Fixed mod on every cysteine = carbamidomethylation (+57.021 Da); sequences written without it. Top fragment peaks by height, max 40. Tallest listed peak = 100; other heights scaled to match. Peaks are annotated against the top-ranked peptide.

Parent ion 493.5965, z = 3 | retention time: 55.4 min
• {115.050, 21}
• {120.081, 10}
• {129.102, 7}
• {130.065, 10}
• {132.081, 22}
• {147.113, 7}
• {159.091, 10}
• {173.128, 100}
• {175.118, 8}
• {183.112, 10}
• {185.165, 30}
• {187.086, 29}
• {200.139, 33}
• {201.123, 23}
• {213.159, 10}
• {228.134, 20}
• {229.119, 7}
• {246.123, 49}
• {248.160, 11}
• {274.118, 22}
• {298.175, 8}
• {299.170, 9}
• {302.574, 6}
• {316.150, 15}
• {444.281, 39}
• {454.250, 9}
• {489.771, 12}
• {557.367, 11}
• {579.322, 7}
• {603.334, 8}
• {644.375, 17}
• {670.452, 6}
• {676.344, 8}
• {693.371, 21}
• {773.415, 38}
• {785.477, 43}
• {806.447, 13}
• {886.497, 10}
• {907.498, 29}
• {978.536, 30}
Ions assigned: 147.113 is y1 +K; 579.322 is y4 +EFR; 693.371 is y5 +N; 806.447 is y6 +L; 907.498 is y7 +T; 454.250 is y7^2; 978.536 is y8 +A; 489.771 is y8^2; 603.334 is y10^2 +NL; 274.118 is b2 +SW; 129.102 is y1-H2O; 676.344 is y5-NH3; 246.123 is a2; 299.170 is NLA internal; 120.081 is immonium F; 159.091 is immonium W
Interpretation: SWNLATLNEFRK
Probability: 99%
Mods: none | Monoisotopic mass: 1477.7678 Da | Mass error: -0.1 ppm | Explained intensity: 32% | Protein match: linoleate 8R-lipoxygenase (ASPBRDRAFT_127895, A0A1L9UH05) | Taxon: Aspergillus brasiliensis

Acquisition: Source species: Aspergillus brasiliensis CBS 101740. Conditions of this sample: strain: CBS 101740; material: conidia; treatment: untreated control; dose: 0 J/cm2. enzyme=trypsin. MS/MS acquired on Q Exactive HF.